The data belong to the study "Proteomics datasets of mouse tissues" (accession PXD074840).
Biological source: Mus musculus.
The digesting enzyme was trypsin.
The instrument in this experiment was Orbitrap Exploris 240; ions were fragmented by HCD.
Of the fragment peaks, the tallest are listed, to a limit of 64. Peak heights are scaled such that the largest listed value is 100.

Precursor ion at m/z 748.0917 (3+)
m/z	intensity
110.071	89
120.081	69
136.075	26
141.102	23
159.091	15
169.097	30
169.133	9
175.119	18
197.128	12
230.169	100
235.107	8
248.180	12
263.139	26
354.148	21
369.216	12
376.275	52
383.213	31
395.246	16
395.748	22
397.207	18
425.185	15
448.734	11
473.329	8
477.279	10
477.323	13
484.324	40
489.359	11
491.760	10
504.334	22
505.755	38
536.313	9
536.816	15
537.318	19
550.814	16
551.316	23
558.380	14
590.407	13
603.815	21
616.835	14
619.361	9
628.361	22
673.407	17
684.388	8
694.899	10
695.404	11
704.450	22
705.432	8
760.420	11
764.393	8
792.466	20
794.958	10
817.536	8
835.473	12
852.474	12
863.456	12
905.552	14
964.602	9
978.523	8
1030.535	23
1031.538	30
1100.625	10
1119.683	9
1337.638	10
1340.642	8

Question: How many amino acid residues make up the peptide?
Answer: It has 17 residues.

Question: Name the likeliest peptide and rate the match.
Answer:
  (tmt)-NGGLGHMNITLLSDITK(tmt) (99%)

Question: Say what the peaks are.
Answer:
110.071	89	imm. H
120.081	69	?
136.075	26	?
141.102	23	?
159.091	15	?
169.097	30	?
169.133	9	?
175.119	18	?
197.128	12	?
230.169	100	cleaved tag
235.107	8	?
248.180	12	?
263.139	26	?
354.148	21	?
369.216	12	?
376.275	52	y1
383.213	31	b6^2+
395.246	16	?
395.748	22	?
397.207	18	?
425.185	15	?
448.734	11	b7^2+
473.329	8	?
477.279	10	?
477.323	13	y2
484.324	40	?
489.359	11	?
491.760	10	?
504.334	22	?
505.755	38	b8^2+
536.313	9	?
536.816	15	?
537.318	19	?
550.814	16	?
551.316	23	?
558.380	14	?
590.407	13	y3
603.815	21	b10-H2O^2+
616.835	14	?
619.361	9	?
628.361	22	b5
673.407	17	?
684.388	8	?
694.899	10	?
695.404	11	?
704.450	22	?
705.432	8	y4
760.420	11	b13-H2O^2+
764.393	8	?
792.466	20	y5
794.958	10	?
817.536	8	?
835.473	12	?
852.474	12	?
863.456	12	?
905.552	14	y6
964.602	9	?
978.523	8	?
1030.535	23	?
1031.538	30	?
1100.625	10	?
1119.683	9	y8
1337.638	10	?
1340.642	8	?

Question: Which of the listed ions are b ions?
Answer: b5, b6, b7 and b8.

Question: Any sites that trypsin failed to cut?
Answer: There are none.

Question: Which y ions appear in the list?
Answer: y1, y2, y3, y4, y5, y6 and y8.

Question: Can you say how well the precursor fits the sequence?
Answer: Error -1.1 ppm vs. calculated m/z 748.0925.